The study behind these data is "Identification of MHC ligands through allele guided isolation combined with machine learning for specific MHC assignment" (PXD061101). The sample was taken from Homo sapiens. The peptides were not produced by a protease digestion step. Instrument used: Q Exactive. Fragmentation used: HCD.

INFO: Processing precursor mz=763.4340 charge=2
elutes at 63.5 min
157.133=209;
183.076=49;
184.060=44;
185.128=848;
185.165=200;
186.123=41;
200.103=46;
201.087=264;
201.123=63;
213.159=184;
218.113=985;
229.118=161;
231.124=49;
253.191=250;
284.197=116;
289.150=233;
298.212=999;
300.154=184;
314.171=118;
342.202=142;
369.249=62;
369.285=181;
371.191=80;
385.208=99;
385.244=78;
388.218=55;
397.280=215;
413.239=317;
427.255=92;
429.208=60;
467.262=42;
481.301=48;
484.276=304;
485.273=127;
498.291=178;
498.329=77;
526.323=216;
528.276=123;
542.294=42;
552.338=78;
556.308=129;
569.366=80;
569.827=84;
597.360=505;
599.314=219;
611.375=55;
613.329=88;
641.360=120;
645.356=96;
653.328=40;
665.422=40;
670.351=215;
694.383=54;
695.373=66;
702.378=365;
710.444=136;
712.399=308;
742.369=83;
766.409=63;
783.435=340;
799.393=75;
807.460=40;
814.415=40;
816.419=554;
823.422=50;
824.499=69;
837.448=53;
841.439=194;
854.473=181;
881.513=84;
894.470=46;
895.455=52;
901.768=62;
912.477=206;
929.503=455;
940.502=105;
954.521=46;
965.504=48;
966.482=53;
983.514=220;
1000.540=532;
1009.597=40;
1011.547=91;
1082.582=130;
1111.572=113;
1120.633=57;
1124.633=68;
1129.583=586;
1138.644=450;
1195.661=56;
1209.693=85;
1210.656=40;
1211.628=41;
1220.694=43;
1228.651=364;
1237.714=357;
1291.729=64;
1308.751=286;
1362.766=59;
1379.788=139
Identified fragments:
y2 +AQ 218.113
y3 +A 289.150
y4 +V 388.218
y6 +KE 645.356
y7 +G 702.378
y8 +N 816.419
y9 +L 929.503
y10 +A 1000.540
y11 +E 1129.583
y12 +V 1228.651
b2 +LA 185.128
b3 +I 298.212
b4 +V 397.280
b5 +E 526.323
b6 +A 597.360
b7 +L 710.444
b9 +NG 881.513
b10 +K 1009.597
b11 +E 1138.644
b11++ 569.827
b12 +V 1237.714
b13 +A 1308.751
b14 +A 1379.788
y2-H2O 200.103
y2-NH3 201.087
y4-NH3 371.191
y8-NH3 799.393
y9-NH3 912.477
y10-NH3 983.514
y11-H2O 1111.572
y12-NH3 1211.628
b8-NH3 807.460
b11-H2O 1120.633
b12-NH3 1220.694
b13-NH3 1291.729
b14-NH3 1362.766
a2 157.133
a4 369.285
a5 498.329
a6 569.366
IV-CO internal 185.165
GK internal 186.123
VE-CO internal 201.123
IV internal 213.159
VE internal 229.118
AIV internal 284.197
VEA internal 300.154
EAL internal 314.171
IVE internal 342.202
AIVE internal 413.239
NGKE internal 429.208
Plausible peptides:
  LAIVEALNGKEVAAQ (99%)
Modified residues: none
Molecular formula: C67H116N18O22
Monoisotopic mass: 1524.8512 Da
Share of listed intensity explained: 71%
Precursor neutral mass: 1524.853 Da